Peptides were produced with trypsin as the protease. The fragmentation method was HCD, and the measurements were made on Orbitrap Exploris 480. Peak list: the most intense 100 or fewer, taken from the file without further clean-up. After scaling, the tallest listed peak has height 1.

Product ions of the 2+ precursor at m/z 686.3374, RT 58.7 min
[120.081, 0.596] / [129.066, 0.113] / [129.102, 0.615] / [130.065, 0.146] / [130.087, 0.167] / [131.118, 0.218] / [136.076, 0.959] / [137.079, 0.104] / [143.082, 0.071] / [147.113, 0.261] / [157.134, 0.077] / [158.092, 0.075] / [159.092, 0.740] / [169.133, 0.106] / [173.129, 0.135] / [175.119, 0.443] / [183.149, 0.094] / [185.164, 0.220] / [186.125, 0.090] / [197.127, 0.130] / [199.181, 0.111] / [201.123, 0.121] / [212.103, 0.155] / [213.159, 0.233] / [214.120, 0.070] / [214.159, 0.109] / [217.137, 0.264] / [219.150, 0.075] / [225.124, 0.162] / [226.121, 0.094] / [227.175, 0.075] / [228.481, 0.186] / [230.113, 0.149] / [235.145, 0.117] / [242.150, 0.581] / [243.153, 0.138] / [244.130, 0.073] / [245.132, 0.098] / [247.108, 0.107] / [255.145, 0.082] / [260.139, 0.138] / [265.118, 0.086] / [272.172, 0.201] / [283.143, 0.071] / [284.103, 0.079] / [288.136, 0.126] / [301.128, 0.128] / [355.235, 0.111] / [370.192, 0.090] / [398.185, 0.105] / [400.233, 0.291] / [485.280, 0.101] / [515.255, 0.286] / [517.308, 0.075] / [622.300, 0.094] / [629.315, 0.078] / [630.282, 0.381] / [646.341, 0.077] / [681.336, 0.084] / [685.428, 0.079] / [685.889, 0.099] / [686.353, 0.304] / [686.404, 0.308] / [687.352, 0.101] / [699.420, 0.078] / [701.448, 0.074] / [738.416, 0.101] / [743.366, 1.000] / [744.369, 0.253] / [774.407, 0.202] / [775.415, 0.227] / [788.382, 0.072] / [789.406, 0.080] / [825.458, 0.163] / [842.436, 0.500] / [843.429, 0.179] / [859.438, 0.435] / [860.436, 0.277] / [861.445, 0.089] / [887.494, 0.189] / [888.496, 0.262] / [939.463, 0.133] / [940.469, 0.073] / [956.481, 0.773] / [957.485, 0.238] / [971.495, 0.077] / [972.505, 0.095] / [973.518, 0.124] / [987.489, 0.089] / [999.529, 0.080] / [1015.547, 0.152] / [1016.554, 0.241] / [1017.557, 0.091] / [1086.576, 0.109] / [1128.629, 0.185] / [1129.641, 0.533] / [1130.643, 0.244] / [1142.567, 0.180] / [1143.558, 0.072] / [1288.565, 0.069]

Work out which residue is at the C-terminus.
Arginine [R].

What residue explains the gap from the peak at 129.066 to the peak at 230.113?
It works out to 101.047, which fits threonine (T) (residue mass 101.048).

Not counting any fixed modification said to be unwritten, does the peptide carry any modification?
Nope.

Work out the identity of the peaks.
175.12 y1; 272.17 y2; 400.23 y3; 515.26 y4; 630.28 y5; 743.37 y6; 842.44 y7; 956.48 y8; 1142.57 y9; 622.30 y10^2; 129.07 b2; 230.11 b3; 158.09 y1-NH3; 255.15 y2-NH3; 939.46 y8-NH3; 212.10 b3-H2O; 398.19 b4-H2O; 159.09 immonium W; 744.37 y6+i; 940.47 y8-NH3+i; 957.49 y8+i

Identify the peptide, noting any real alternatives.
GATWNVLDDQPR
Match confidence: firm, 99%
Probable co-eluting peptide: IQLQIQETLQR (2+), giving 242.15 b2; 355.24 b3; 517.31 y4; 774.41 y6; 887.49 y7; 1015.55 y8